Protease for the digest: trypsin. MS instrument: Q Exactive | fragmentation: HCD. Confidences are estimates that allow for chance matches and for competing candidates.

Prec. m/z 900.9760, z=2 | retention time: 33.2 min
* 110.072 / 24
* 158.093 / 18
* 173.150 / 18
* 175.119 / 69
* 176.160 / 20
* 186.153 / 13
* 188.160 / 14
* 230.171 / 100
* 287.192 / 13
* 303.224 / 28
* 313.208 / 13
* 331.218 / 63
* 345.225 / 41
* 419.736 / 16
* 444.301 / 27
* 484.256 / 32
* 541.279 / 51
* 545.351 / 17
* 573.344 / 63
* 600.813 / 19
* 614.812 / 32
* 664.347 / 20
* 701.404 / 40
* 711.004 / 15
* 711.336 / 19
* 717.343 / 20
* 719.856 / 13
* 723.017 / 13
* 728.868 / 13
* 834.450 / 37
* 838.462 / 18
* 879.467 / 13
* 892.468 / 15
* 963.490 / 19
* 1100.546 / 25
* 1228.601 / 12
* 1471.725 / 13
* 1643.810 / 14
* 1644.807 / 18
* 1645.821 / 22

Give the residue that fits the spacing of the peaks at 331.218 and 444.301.
The gap equals 113.083 and corresponds to leucine or isoleucine (L/I), which has a residue mass of 113.084.

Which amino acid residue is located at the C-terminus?
Arginine, written R.

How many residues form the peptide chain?
13 amino acid residues.

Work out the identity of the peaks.
m/z 175.12: y1+
m/z 345.23: y3+
m/z 834.45: y7+
m/z 963.49: y8+
m/z 1100.55: y9+
m/z 331.22: b1+
m/z 444.30: b2+
m/z 573.34: b3+
m/z 701.40: b4+
m/z 838.46: b5+
m/z 484.26: b6++
m/z 541.28: b7++
m/z 614.81: b8++
m/z 664.35: b9++
m/z 728.87: b10++
m/z 158.09: y1-NH3+
m/z 719.86: b10-H2O++
m/z 303.22: a1+
m/z 545.35: a3+
m/z 892.47: prec-NH3++
m/z 110.07: Imm-H
m/z 230.17: whole tag

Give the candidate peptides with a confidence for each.
[TMT6plex]-TLEQHENFVEVAR
How sure: 99%

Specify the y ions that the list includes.
y1, y3, y7, y8 and y9.

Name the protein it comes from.
Ankyrin-1 (Ank1, Q02357), residues 1265 to 1277.

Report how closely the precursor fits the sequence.
The error is +0.3 ppm, given a calculated m/z of 900.9757.

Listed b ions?
b1, b2, b3, b4, b5, b6, b7, b8, b9 and b10.